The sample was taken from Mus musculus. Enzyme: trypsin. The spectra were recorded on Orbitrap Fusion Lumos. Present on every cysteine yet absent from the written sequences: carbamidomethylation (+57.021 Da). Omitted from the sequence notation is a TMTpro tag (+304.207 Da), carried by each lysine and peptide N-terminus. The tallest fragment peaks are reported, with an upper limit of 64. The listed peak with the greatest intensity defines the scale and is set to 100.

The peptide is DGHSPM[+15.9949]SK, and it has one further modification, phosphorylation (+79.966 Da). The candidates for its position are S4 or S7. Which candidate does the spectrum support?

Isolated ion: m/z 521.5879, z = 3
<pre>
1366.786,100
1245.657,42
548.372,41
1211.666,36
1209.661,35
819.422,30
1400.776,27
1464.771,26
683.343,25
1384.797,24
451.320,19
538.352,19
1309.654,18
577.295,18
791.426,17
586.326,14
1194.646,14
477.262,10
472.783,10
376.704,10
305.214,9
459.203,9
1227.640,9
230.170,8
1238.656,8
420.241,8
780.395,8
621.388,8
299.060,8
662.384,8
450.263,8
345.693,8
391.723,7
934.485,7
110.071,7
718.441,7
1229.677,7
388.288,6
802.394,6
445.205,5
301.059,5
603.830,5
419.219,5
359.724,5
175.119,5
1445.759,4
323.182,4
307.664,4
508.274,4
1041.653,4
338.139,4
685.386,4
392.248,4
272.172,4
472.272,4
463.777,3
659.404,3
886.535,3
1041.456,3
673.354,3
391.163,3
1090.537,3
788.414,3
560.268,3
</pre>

y4++ at 391.723, y2 at 538.352 and y3 at 685.386 can be explained by S4 but not by S7. Site assignment: S4 (DGHS[+79.9663]PM[+15.9949]SK).

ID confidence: 99%
Annotated peaks:
110.071: Imm-H
305.214: tag ion
307.664: b3++
359.724: y4-CH4SO++
391.163: b4++
391.723: y4++
392.248: a1
420.241: b1
451.320: y1
477.262: b2
538.352: y2
586.326: a3
621.388: y3-CH4SO
683.343: b4-H3PO4
685.386: y3
718.441: y4-CH4SO
780.395: b5-H3PO4